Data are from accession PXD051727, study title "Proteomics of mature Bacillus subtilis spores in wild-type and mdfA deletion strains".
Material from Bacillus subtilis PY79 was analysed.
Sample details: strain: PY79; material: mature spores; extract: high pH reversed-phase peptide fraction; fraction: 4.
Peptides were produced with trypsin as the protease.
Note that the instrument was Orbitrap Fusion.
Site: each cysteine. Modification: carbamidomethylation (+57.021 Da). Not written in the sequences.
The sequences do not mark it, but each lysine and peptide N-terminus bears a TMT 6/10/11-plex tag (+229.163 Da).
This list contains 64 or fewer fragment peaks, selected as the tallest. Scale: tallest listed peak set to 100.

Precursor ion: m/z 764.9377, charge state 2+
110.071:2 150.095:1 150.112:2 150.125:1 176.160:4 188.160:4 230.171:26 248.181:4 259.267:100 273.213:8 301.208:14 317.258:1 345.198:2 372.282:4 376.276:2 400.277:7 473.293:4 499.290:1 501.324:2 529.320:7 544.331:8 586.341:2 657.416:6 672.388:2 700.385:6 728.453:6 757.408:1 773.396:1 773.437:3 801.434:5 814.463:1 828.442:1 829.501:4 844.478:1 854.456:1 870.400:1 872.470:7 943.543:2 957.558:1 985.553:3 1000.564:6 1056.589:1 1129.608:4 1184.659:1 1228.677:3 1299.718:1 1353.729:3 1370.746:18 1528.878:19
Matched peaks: 376.28 is y1 +K; 473.29 is y2 +N[Ammonia-loss]; 544.33 is y3 +A; 657.42 is y4 +L; 728.45 is y5 +A; 829.50 is y6 +T; 943.54 is y7 +N; 1000.56 is y8 +G; 1129.61 is y9 +E; 1228.68 is y10 +V; 301.21 is b1 +A; 400.28 is b2 +V; 529.32 is b3 +E; 586.34 is b4 +G; 700.39 is b5 +N; 801.43 is b6 +T; 872.47 is b7 +A; 985.55 is b8 +L; 1056.59 is b9 +A; 854.46 is b7-H2O; 273.21 is a1; 372.28 is a2; 501.32 is a3; 672.39 is a5; 773.44 is a6; 844.48 is a7; 957.56 is a8; 1528.88 is p; 230.17 is intact tag
Sequence: AVEGNTALAN[Ammonia-loss]K (highly likely)
PTMs: ammonia loss on N10
Chemical formula: C61[13C]8H115N15[15N]2O21
Calculated mass: 1527.8663 Da
Explained intensity: 52%
Cleavages seen: 10 of 10
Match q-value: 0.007
Measured neutral mass: 1527.861 Da
Order taken from the database: none